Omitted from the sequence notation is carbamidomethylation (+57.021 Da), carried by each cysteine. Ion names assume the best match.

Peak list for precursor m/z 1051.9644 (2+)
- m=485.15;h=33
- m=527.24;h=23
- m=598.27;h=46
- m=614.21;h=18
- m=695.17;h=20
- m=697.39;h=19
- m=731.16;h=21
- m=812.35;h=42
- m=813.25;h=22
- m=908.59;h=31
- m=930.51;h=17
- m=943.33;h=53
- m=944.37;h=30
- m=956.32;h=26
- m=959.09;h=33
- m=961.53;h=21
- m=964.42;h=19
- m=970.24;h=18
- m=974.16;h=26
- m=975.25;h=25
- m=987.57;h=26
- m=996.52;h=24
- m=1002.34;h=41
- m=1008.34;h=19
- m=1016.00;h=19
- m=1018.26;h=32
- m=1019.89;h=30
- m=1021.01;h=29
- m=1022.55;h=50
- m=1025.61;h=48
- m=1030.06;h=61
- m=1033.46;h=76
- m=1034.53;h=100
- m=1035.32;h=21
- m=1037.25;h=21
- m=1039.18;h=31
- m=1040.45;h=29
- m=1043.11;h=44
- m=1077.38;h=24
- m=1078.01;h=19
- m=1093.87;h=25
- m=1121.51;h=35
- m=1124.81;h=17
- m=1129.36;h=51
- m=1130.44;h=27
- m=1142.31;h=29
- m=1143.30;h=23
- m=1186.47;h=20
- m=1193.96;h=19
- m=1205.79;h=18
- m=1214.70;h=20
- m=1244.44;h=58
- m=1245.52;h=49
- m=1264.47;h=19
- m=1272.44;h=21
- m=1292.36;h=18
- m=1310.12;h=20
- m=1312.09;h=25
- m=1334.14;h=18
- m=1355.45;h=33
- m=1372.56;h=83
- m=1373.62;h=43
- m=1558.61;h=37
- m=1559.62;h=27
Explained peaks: 1372.56 (y_12) | 1244.44 (y_11) | 943.33 (y_9) | 1129.36 (y_10) | 1245.52 (y_11 isotope) | 598.27 (y_6) | 1043.11 (prec-H2O++) | 1373.62 (y_12 isotope) | 812.35 (y_8) | 1558.61 (y_14) | 959.09 (y_17++) | 485.15 (y_5) | 944.37 (y_9 isotope) | 1142.31 (b_10-H2O) | 1130.44 (y_10 isotope) | 1559.62 (y_14 isotope) | 974.16 (b_9) | 956.32 (b_9-H2O) | 987.57 (y_18++) | 813.25 (y_8 isotope) | 731.16 (b_7) | 697.39 (y_7) | 614.21 (b_6-H2O) | 930.51 (y_16++)
Rank 1: EGGWDSVQDWMDVLSGGEK[+8.0142]
Confidence in the match: 0.99
Modified residues: a heavy SILAC label on K19 | Elemental formula: C84[13C]6H131N21[15N]2O33S | Theoretical neutral mass: 2101.9142 Da | Precursor error: +0.0 ppm | Taxon: Homo sapiens | Measured neutral mass: 2101.914 Da

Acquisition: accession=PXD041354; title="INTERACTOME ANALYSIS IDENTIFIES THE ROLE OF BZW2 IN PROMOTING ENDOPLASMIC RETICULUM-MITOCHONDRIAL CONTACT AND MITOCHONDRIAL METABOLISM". This sample is of Homo sapiens origin. The sample: strain: HEK293; material: cells; genotype: stable BZW2 expression; extract: anti-FLAG immunoprecipitation. Digestion protease: trypsin. Instrument: Orbitrap Fusion; fragmentation: CID. Low-resolution MS/MS; allow 0.5 m/z on fragment masses.